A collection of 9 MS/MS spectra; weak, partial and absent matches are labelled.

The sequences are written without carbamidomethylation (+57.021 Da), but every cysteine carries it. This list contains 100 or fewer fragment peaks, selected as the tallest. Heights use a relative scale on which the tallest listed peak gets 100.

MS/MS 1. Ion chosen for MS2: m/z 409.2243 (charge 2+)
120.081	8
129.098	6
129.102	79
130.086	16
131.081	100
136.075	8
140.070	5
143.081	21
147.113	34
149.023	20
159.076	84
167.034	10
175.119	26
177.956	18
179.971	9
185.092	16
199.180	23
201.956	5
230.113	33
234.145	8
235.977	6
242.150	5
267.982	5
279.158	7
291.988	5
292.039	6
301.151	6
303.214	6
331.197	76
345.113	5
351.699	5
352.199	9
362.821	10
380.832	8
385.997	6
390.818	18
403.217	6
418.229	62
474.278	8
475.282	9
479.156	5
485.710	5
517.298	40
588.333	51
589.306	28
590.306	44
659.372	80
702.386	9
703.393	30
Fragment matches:
ion	m/z
y1-H2O	129.102
y1-NH3	130.086
a2	131.081
int(AA)	143.081
y1	147.113
b2	159.076
int(SP)	185.092
b3	230.113
y2	234.145
int(AAV)	242.150
b4	301.151
y3	331.197
y4	418.229
y5	517.298
y6	588.333
y7	659.372
Rank 1: SAAAVSPSK - 99%
Modified residues: none | Precursor neutral mass: 816.434 Da

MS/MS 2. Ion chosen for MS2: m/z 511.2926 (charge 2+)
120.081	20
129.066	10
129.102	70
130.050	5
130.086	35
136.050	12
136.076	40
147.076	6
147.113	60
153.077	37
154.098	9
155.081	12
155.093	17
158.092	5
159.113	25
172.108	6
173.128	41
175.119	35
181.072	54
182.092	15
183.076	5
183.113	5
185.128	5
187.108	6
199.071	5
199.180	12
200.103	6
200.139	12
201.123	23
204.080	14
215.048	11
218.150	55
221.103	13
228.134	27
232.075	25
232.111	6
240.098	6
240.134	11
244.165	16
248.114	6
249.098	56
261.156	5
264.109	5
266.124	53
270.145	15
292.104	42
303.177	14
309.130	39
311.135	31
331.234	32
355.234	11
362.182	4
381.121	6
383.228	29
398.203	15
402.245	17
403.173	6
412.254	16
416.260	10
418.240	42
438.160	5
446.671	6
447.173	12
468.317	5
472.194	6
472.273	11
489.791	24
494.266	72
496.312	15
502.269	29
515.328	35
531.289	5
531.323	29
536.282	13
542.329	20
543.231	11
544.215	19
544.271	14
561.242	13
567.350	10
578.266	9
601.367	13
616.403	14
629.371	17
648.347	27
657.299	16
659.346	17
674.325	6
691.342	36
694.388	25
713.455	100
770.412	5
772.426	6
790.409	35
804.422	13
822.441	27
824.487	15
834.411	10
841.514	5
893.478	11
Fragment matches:
ion	m/z
y1-H2O	129.102
y1-NH3	130.086
y1	147.113
a1	153.077
b1	181.072
y2-H2O	200.139
y2-NH3	201.123
y2	218.150
int(PTA)	270.145
b2-NH3	292.104
b2	309.130
y3	331.234
int(PTAI)	383.228
int(QPTA)	398.203
y8-H2O++	412.254
int(PTAII)	496.312
b5-NH3	561.242
int(PTAIIA)	567.350
b5	578.266
y6	616.403
b6-NH3	674.325
y7	713.455
y8-NH3	824.487
y8	841.514
Rank 1: (+43.01)-HQPTAIIAK - 90%
Modified residues: carbamylation on the N-terminus | Precursor neutral mass: 1020.571 Da

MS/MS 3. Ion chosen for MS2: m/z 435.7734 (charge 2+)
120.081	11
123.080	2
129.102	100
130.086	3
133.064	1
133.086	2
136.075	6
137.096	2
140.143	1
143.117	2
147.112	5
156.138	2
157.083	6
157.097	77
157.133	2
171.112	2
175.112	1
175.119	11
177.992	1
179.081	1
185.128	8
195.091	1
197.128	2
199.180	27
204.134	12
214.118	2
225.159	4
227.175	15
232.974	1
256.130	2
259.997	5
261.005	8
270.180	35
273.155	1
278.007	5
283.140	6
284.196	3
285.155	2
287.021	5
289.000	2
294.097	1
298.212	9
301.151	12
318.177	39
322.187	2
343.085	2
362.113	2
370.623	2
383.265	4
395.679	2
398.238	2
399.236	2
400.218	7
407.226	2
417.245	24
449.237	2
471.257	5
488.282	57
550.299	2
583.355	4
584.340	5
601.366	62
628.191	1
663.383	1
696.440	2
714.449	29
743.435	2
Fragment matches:
ion	m/z
a1	129.102
y1-NH3	130.086
int(AV-CO)	143.117
y1	147.112
b1	157.097
int(LA-CO)	157.133
int(AV)	171.112
int(LA)	185.128
int(LL-CO)	199.180
y2	204.134
int(VN)	214.118
int(LL)	227.175
b2	270.180
int(LAV)	284.196
int(AVN)	285.155
int(LLA)	298.212
y3-NH3	301.151
y3	318.177
b3	383.265
int(LAVN)	398.238
y4-H2O	399.236
y4-NH3	400.218
y4	417.245
y5-NH3	471.257
y5	488.282
y6-NH3	584.340
y6	601.366
y7	714.449
Rank 1: (+43.01)-ILLAVNGK - 90%
Modified residues: carbamylation on the N-terminus | Precursor neutral mass: 869.532 Da

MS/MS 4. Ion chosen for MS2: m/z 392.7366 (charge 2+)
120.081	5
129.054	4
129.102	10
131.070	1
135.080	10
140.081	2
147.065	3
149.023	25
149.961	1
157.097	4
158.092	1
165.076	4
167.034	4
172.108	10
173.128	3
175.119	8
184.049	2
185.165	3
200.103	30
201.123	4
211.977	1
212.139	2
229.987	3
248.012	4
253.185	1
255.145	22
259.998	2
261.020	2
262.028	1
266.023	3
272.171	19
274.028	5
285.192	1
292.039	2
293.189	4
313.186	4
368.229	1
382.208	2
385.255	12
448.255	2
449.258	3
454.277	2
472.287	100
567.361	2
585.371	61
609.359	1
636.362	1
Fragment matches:
ion	m/z
y1-NH3	158.092
a2	172.108
int(IS-CO)	173.128
y1	175.119
b2	200.103
int(IS)	201.123
y2-NH3	255.145
y2	272.171
a3	285.192
y5++	293.189
b3	313.186
y3-NH3	368.229
b4-H2O	382.208
y3	385.255
y4-H2O	454.277
y4	472.287
y5-H2O	567.361
y5	585.371
Rank 1: (+43.01)-GVISIPR - 85%
Modified residues: carbamylation on the N-terminus | Precursor neutral mass: 783.459 Da

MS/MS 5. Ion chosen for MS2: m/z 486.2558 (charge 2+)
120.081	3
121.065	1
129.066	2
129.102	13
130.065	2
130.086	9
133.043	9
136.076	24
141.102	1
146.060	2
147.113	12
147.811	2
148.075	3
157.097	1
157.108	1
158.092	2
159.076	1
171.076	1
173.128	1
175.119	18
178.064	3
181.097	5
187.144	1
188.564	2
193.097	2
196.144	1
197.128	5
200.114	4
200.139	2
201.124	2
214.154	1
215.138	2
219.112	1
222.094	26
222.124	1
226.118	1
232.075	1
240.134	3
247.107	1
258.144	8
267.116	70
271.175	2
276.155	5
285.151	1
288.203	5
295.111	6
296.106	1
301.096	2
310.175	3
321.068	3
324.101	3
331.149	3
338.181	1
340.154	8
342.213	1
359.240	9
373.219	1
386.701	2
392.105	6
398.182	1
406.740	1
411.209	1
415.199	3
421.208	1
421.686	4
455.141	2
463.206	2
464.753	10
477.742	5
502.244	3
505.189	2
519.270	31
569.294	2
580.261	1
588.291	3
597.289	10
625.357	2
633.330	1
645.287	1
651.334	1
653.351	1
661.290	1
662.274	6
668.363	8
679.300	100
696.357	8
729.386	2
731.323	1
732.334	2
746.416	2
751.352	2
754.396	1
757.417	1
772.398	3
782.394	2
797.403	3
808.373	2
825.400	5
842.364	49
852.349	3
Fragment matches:
ion	m/z
y1-H2O	129.102
y1-NH3	130.086
y1	147.113
b1	200.114
y2-H2O	258.144
y2	276.155
y7++	386.701
b4	411.209
precursor-NH3++	477.742
a5	569.294
b5-NH3	580.261
b5	597.289
a6	668.363
b6	696.357
y7	772.398
a7	797.403
b7-NH3	808.373
b7	825.400
Rank 1: (+43.01)-RPGGWVEK - 40%
Precursor neutral mass: 970.497 Da

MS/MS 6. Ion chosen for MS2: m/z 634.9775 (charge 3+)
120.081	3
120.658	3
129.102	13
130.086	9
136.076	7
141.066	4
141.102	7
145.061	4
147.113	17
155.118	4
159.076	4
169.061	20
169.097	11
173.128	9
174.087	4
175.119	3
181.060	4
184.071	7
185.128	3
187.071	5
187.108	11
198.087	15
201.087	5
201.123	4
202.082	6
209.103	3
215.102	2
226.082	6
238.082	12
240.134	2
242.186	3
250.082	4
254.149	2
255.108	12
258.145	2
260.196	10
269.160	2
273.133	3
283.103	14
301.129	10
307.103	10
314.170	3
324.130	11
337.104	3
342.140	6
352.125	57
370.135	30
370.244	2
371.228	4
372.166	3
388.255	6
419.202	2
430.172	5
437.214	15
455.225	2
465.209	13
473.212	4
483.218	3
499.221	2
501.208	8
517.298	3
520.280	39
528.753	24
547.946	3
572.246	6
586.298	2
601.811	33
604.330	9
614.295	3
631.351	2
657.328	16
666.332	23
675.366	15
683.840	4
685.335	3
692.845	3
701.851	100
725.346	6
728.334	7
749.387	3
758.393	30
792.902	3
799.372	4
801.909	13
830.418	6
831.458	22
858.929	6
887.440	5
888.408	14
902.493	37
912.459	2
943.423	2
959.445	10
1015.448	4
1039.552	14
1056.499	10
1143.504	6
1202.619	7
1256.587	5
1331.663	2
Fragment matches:
ion	m/z
y1-H2O	129.102
y1-NH3	130.086
Y immonium	136.076
int(GS)	145.061
y1	147.113
a2	159.076
b2-H2O	169.061
int(SL-CO)	173.128
int(GGS-H2O)	184.071
int(LA)	185.128
b2	187.071
int(AE)	201.087
int(SL)	201.123
int(GGS)	202.082
int(HA)	209.103
b3-H2O	226.082
int(GSL-H2O)	240.134
y2-H2O	242.186
int(GSL)	258.145
y2	260.196
int(YH-CO)	273.133
b4-H2O	283.103
int(YH)	301.129
int(LAE)	314.170
b5-H2O	370.135
y3-H2O	370.244
y3-NH3	371.228
int(YHA)	372.166
y3	388.255
int(EYH)	430.172
b6-H2O	483.218
int(AEYH)	501.208
y4	517.298
y9++	520.280
y10++	601.811
y5	604.330
y11-H2O++	657.328
y11++	666.332
y6	675.366
y12-H2O++	692.845
y12++	701.851
y13-H2O++	749.387
y13++	758.393
y14-H2O++	792.902
y14++	801.909
y15++	830.418
y7	831.458
y16++	858.929
y17++	887.440
y8	902.493
y9	1039.552
y10	1202.619
y11	1331.663
Rank 1: EGGGSLAEYHAK(+27.99)ASEQLK - 90%
Modified residues: formylation on K12 | Precursor neutral mass: 1901.911 Da

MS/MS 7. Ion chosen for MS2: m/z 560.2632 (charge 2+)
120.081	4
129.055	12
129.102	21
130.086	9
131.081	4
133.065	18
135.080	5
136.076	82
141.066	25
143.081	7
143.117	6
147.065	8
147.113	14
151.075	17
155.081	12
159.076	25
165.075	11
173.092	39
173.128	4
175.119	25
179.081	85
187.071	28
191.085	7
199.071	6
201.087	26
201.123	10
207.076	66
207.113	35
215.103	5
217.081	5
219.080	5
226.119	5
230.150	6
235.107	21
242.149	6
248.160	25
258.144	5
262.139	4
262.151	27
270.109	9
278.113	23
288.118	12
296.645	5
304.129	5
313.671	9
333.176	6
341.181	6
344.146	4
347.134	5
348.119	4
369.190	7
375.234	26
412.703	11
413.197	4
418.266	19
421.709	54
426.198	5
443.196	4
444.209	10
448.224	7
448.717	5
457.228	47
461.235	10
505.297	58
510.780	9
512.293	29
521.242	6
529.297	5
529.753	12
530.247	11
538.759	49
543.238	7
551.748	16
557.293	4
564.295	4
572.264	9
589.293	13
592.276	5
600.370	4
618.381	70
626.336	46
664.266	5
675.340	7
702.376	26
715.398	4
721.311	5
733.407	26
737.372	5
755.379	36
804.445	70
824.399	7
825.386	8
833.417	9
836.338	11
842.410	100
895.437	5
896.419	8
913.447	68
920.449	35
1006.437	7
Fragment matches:
ion	m/z
int(AS-CO)	131.081
Y immonium	136.076
int(AS-H2O)	141.066
int(AS)	159.076
int(LS-CO)	173.128
y1	175.119
a1	179.081
int(SE-H2O)	199.071
int(LS)	201.123
b1	207.076
int(SE)	217.081
y2	262.151
int(ASE-H2O)	270.109
b2	278.113
int(ASE)	288.118
y5++	313.671
b3-H2O	347.134
y6-H2O++	369.190
y3	375.234
y7-H2O++	412.703
y7-NH3++	413.197
y7++	421.709
y8-H2O++	448.224
y8-NH3++	448.717
y8++	457.228
y4	512.293
precursor-NH3++	551.748
y5	626.336
y6-H2O	737.372
y6	755.379
y7-H2O	824.399
y7-NH3	825.386
y7	842.410
y8-H2O	895.437
y8-NH3	896.419
y8	913.447
Rank 1: (+43.01)-YASENHLSR - 85%
Modified residues: carbamylation on the N-terminus | Precursor neutral mass: 1118.512 Da

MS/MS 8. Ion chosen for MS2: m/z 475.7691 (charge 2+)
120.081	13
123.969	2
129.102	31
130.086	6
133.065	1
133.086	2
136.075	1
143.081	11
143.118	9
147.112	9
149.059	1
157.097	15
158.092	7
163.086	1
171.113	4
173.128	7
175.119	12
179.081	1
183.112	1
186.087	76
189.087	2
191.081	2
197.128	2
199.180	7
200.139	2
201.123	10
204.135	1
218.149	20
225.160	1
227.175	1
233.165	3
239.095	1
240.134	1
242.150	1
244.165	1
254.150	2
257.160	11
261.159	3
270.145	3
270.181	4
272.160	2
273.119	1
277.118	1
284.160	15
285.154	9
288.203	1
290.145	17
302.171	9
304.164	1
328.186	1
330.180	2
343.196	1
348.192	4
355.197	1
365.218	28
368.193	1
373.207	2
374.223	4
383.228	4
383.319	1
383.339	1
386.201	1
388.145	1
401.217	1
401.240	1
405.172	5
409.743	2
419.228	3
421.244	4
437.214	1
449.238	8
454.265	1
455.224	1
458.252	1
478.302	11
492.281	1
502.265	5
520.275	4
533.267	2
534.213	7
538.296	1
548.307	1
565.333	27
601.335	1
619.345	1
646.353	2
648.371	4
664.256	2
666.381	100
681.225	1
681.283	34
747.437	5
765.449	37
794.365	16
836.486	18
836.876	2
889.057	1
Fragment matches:
ion	m/z
F immonium	120.081
y1-H2O	129.102
y1-NH3	130.086
int(AV-CO)	143.118
y1	147.112
a2	158.092
int(AV)	171.113
b2	186.087
int(TS)	189.087
y2-H2O	200.139
y2-NH3	201.123
y2	218.149
int(LF-CO)	233.165
int(AVT-H2O)	254.150
a3	257.160
int(LF)	261.159
int(AVT)	272.160
int(TSL-H2O)	284.160
b3	285.154
int(TSL)	302.171
y3-NH3	348.192
y3	365.218
b4-H2O	368.193
y7-H2O++	374.223
y7++	383.228
b4	386.201
int(VTSL)	401.240
y8-H2O++	409.743
int(SLFA)	419.228
int(TSLF)	449.238
b5-H2O	455.224
y4	478.302
y5-NH3	548.307
y5	565.333
y6-H2O	648.371
y6	666.381
y7-H2O	747.437
y7	765.449
y8	836.486
Rank 1: (+43.01)-AAVTSLFAK - 85%
Modified residues: carbamylation on the N-terminus | Precursor neutral mass: 949.524 Da

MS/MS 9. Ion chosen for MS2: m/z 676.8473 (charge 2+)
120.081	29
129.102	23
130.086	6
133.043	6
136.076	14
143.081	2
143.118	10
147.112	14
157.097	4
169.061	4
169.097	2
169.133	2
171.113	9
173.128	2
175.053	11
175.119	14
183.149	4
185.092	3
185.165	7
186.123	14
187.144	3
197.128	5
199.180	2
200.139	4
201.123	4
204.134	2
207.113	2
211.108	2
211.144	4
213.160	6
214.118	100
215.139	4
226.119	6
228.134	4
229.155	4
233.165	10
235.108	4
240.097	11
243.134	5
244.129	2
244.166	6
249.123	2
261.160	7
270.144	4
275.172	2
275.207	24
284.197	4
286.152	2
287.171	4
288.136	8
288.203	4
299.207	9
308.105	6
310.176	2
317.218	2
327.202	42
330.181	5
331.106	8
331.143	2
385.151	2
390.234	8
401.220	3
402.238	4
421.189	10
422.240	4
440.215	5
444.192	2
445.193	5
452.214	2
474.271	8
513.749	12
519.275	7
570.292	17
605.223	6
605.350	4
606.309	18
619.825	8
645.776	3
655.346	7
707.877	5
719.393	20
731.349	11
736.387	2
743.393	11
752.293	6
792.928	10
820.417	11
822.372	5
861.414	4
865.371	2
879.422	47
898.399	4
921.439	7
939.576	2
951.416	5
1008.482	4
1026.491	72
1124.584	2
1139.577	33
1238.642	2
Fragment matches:
ion	m/z
F immonium	120.081
y1-H2O	129.102
y1-NH3	130.086
C(cam) immonium	133.043
y1	147.112
int(LS-CO)	173.128
int(VL-CO)	185.165
a2	186.123
int(LS)	201.123
int(VL)	213.160
b2	214.118
int(LF-CO)	233.165
int(DK)	244.129
int(LF)	261.160
y2	275.207
a3	299.207
int(FC)	308.105
b3	327.202
y3	390.234
int(LFC)	421.189
y7++	440.215
int(LSED)	445.193
b4	474.271
y8++	513.749
y4	519.275
y9++	570.292
y5	606.309
y10++	619.825
y6	719.393
y7-H2O	861.414
y7	879.422
y8-H2O	1008.482
y8	1026.491
y9	1139.577
y10	1238.642
Rank 1: (+43.01)-AVLFCLSEDKK - 90%
Modified residues: carbamylation on the N-terminus | Precursor neutral mass: 1351.680 Da

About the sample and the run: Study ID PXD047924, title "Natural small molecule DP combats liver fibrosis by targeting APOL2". organism=Homo sapiens. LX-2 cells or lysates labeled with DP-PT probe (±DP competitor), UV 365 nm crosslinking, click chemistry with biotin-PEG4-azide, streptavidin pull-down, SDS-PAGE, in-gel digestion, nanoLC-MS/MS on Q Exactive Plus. Recorded for this sample: strain: LX-2; material: hepatic stellate cells (live-cell labeling); comparison: 20 µM DP-PT probe versus 20 µM DP-PT probe plus 100 µM DP. Digest: trypsin. Fragmentation: HCD.